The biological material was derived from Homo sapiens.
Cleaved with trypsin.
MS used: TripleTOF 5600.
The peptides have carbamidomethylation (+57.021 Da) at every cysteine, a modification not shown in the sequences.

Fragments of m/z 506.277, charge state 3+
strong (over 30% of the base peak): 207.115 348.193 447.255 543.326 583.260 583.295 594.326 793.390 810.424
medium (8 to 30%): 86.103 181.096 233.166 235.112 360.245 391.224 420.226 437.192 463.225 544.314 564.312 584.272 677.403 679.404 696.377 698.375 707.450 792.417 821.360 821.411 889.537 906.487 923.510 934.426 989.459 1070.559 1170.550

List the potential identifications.
SFLVFINLYCIK
Match confidence: 99%

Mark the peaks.
207.115	a2
235.112	b2
348.193	b3
420.226	y3
447.255	b4
583.295	y4
594.326	b5
696.377	y5
793.390	y6-NH3
810.424	y6
906.487	y7-NH3
923.510	y7
1070.559	y8

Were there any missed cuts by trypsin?
None.

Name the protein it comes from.
Exportin-2 (CSE1L, P55060), residues 789 to 800.

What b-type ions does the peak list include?
b2, b3, b4 and b5.

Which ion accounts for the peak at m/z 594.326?
Ion: b5. m/z: 594.326. Corresponds to the first 5 residues (SFLVF), charge 1+.